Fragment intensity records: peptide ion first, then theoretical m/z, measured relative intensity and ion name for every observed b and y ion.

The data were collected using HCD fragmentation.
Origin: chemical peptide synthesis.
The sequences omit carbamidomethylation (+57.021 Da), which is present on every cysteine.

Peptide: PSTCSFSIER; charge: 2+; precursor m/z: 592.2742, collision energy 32
175.119 (22) [y1], 185.092 (31) [b2], 286.140 (8) [b3], 304.162 (6) [y2], 417.246 (6) [y3], 446.170 (4) [b4], 449.708 (6) [y7++], 500.232 (4) [y8++],
504.278 (23) [y4], 651.346 (26) [y5], 738.378 (58) [y6], 880.387 (2) [b8], 898.409 (56) [y7], 999.456 (81) [y8], 1009.430 (5) [b9], 1086.488 (100) [y9]

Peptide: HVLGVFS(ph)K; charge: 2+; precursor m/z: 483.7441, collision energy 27
147.113 (15) [y1], 237.135 (100) [b2], 314.111 (2) [y2], 350.219 (11) [b3], 407.240 (8) [b4], 506.309 (27) [b5], 617.269 (2) [y5], 653.377 (9) [b6],
730.354 (16) [y6], 829.422 (5) [y7]

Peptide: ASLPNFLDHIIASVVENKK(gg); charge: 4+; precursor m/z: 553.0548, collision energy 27
131.081 (9) [y1++], 159.076 (14) [b2], 272.160 (4) [b3], 316.672 (4) [y4++], 366.206 (18) [y5++], 389.251 (5) [y2], 415.740 (4) [y6++], 459.256 (4) [y7++],
494.775 (2) [y8++], 503.294 (29) [y3], 551.317 (4) [y9++], 554.793 (23) [b10++], 576.321 (2) [y14+++], 607.859 (1) [y10++], 611.335 (9) [b11++], 614.335 (12) [y15+++],
632.336 (74) [y4], 646.686 (100) [y16+++], 676.388 (3) [y11++], 684.381 (13) [y17+++], 690.370 (5) [b13++], 713.392 (2) [y18+++], 731.405 (61) [y5], 733.902 (2) [y12++],
790.444 (5) [y13++], 830.473 (8) [y6], 863.978 (8) [y14++], 917.505 (16) [y7], 920.999 (9) [y15++], 969.526 (9) [y16++], 988.542 (20) [y8], 995.495 (1) [b9],
1101.626 (8) [y9], 1108.579 (6) [b10], 1221.663 (1) [b11]

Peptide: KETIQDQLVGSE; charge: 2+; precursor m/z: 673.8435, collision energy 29
148.060 (100) [y1], 235.092 (65) [y2], 258.145 (7) [b2], 292.114 (55) [y3], 358.185 (4) [b6++], 359.193 (6) [b3], 391.182 (28) [y4], 422.214 (17) [b7++],
472.277 (15) [b4], 478.756 (16) [b8++], 504.266 (6) [y5], 528.290 (4) [b9++], 556.801 (3) [b10++], 600.335 (17) [b5], 632.325 (2) [y6], 715.362 (13) [b6],
747.352 (2) [y7], 843.421 (43) [b7], 875.411 (2) [y8], 956.505 (70) [b8], 1055.573 (66) [b9], 1112.595 (17) [b10], 1199.627 (5) [b11]

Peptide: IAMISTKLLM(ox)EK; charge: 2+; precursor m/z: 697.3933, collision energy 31
147.113 (44) [y1], 185.128 (69) [b2], 276.155 (18) [y2], 316.169 (71) [b3], 423.191 (17) [y3], 429.253 (7) [b4], 439.754 (5) [y7++], 483.270 (17) [y8++],
536.275 (16) [y4], 539.812 (23) [y9++], 605.333 (81) [y10++], 624.341 (11) [b11++], 640.851 (60) [y11++], 649.359 (21) [y5], 745.428 (4) [b7], 777.454 (9) [y6],
858.512 (7) [b8], 878.502 (19) [y7], 965.534 (100) [y8], 971.596 (6) [b9], 1078.618 (33) [y9], 1118.631 (5) [b10], 1209.658 (25) [y10], 1247.674 (8) [b11],
1280.695 (5) [y11]

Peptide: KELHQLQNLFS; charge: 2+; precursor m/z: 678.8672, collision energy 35
106.050 (7) [y1], 253.118 (52) [y2], 258.145 (7) [b2], 318.677 (11) [b5++], 371.229 (13) [b3], 375.219 (13) [b6++], 439.248 (42) [b7++], 496.270 (100) [b8++],
508.288 (29) [b4], 552.812 (27) [b9++], 626.346 (3) [b10++], 636.346 (26) [b5], 749.430 (27) [b6], 877.489 (17) [b7], 991.532 (28) [b8], 1104.616 (14) [b9]

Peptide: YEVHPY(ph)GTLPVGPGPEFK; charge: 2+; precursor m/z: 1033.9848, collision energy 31
147.113 (6) [y1], 293.113 (19) [b2], 294.181 (20) [y2], 392.182 (6) [b3], 520.277 (25) [y4], 529.241 (90) [b4], 577.298 (9) [y5], 674.351 (56) [y6],
731.372 (100) [y7], 769.868 (69) [y14++], 838.398 (54) [y15++], 887.932 (16) [y16++], 927.493 (91) [y9], 1140.476 (40) [b9], 1198.647 (7) [y12], 1336.597 (32) [b11],
1393.619 (30) [b12], 1538.729 (91) [y14]

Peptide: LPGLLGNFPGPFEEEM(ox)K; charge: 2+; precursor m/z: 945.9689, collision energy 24
147.113 (4) [y1], 211.144 (5) [b2], 268.166 (20) [b3], 294.148 (14) [y2], 381.250 (34) [b4], 423.191 (6) [y3], 494.334 (26) [b5], 540.239 (3) [y9++],
551.355 (6) [b6], 552.233 (11) [y4], 665.398 (14) [b7], 681.276 (7) [y5], 755.848 (3) [y13++], 812.390 (4) [y14++], 812.466 (41) [b8], 840.901 (10) [y15++],
889.427 (55) [y16++], 909.519 (4) [b9], 925.397 (7) [y7], 966.541 (3) [b10], 982.419 (5) [y8], 1079.471 (100) [y9], 1210.662 (4) [b12], 1226.540 (19) [y10],
1339.704 (6) [b13], 1340.583 (9) [y11], 1397.604 (43) [y12], 1468.747 (5) [b14], 1510.688 (20) [y13], 1597.790 (8) [b15], 1680.794 (8) [y15]

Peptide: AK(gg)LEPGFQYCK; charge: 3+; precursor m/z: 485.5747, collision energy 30
147.113 (25) [y1], 278.658 (7) [b4++], 299.636 (5) [y4++], 307.143 (66) [y2], 314.182 (24) [b2], 327.184 (5) [b5++], 355.695 (3) [b6++], 373.171 (12) [y5++],
427.266 (30) [b3], 450.208 (89) [y7++], 470.207 (100) [y3], 556.309 (59) [b4], 598.265 (74) [y4], 653.362 (3) [b5], 654.806 (2) [b10++], 710.383 (79) [b6],
745.334 (37) [y5], 802.355 (50) [y6], 857.452 (12) [b7], 899.408 (46) [y7], 985.510 (2) [b8]

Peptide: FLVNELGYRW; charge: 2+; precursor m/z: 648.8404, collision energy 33
205.097 (2) [y1], 261.160 (100) [b2], 360.228 (7) [b3], 361.198 (9) [y2], 474.271 (2) [b4], 524.262 (7) [y3], 581.283 (56) [y4], 603.314 (4) [b5],
694.367 (46) [y5], 823.410 (27) [y6], 937.453 (91) [y7], 1036.521 (83) [y8], 1092.584 (1) [b9], 1149.605 (7) [y9]

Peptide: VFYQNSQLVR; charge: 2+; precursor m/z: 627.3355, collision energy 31
175.119 (19) [y1], 247.144 (51) [b2], 274.187 (11) [y2], 387.271 (10) [y3], 410.207 (4) [b3], 422.735 (5) [y7++], 504.267 (10) [y8++], 515.330 (9) [y4],
538.266 (1) [b4], 577.801 (2) [y9++], 602.362 (26) [y5], 716.405 (79) [y6], 844.464 (65) [y7], 1007.527 (100) [y8], 1154.595 (11) [y9]

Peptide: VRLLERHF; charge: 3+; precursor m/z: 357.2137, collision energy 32
166.086 (96) [y1], 230.127 (9) [y3++], 256.177 (83) [b2], 303.145 (26) [y2], 369.261 (48) [b3], 384.248 (100) [b6++], 459.246 (26) [y3], 482.345 (26) [b4],
485.783 (13) [y7++], 588.289 (39) [y4], 611.388 (30) [b5], 701.373 (22) [y5], 767.489 (22) [b6]